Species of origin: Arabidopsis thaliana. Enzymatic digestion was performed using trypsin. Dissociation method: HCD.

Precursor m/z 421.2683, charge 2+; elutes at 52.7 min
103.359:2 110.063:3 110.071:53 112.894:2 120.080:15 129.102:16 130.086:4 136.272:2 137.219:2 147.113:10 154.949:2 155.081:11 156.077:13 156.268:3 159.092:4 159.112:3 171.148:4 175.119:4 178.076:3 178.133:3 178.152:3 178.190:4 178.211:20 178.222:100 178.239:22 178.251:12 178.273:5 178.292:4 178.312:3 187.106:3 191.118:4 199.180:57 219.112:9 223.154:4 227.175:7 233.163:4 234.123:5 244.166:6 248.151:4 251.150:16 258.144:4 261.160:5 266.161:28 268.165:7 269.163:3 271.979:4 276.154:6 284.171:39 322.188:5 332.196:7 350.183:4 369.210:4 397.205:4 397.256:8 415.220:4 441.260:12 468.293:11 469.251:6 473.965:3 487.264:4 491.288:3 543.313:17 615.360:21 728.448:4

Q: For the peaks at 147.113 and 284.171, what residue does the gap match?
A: The residue matching the gap of 137.058 is histidine (H), residue mass 137.059.

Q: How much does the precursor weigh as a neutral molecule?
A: 840.522 Da. Working: subtract the proton mass 1.00728 from the m/z, then multiply by 2.

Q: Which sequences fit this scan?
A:
1. LIFALHK (0.99)

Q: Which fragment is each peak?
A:
110.071	imm(H)
120.080	imm(F)
129.102	y1-H2O
130.086	y1-NH3
147.113	y1
199.180	a2
227.175	b2
266.161	y2-H2O
284.171	y2
322.188	int ALH
332.196	int IFA
397.256	y3
468.293	y4
615.360	y5
728.448	y6